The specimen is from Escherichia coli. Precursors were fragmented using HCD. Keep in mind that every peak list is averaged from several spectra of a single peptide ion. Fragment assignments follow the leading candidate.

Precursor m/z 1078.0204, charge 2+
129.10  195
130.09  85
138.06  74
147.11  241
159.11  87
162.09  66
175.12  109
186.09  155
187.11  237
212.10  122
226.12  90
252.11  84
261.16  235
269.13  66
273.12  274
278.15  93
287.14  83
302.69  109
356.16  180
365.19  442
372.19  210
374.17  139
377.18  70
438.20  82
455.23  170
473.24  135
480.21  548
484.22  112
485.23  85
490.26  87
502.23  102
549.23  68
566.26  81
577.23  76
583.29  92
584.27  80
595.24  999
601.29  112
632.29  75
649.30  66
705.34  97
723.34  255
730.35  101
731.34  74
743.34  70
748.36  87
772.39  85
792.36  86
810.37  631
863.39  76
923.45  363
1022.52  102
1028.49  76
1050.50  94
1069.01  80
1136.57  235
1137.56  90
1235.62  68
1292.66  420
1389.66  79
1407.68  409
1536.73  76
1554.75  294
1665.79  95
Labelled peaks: {"y(5)": 595.24, "y(7)": 810.37, "y(4)": 480.21, "y(3)": 365.19, "y(12)": 1292.66, "y(13)": 1407.68, "y(8)": 923.45, "y(14)": 1554.75, "internal SGQ": 273.12, "y(6)": 723.34, "y(1)": 147.11, "b(2)": 187.11, "y(10)": 1136.57, "b(4)": 372.19, "y(1)-H2O": 129.10, "b(5)-H2O": 455.23, "internal GQ": 186.09, "internal SGQT": 374.17, "b(5)": 473.24, "b(6)": 601.29, "y(9)": 1022.52, "b(7)-H2O": 730.35, "y(15)-NH3": 1665.79, "y(2)": 278.15, "b(6)-H2O": 583.29, "b(3)-H2O": 226.12, "y(10) iso1": 1137.56, "a(2)": 159.11, "b(7)": 748.36, "y(7)-H2O": 792.36, "b(15)-NH3^2": 772.39, "y(1)-NH3": 130.09, "internal GQT": 287.14, "p-H2O^2": 1069.01, "b(6)-NH3": 584.27, "y(13)-H2O": 1389.66, "y(5)-H2O": 577.23, "b(8)": 863.39, "y(19)^2": 1028.49, "y(14)-H2O": 1536.73, "b(7)-NH3": 731.34, "internal TQF": 377.18, "y(11)": 1235.62, "internal GQT-H2O": 269.13}
Peptide call: VSGQTQFN[Deamidated]GVNVLSKN[Deamidated]DSMK
Conf.: 99%
Modifications: deamidation on N8 and deamidation on N16; Formula: C90H147N25O34S; Theoretical neutral mass: 2154.0263 Da; Share of listed intensity explained: 81%; Backbone bonds with an ion: 18 of 19; Residues whose order the peaks leave open: G3-Q4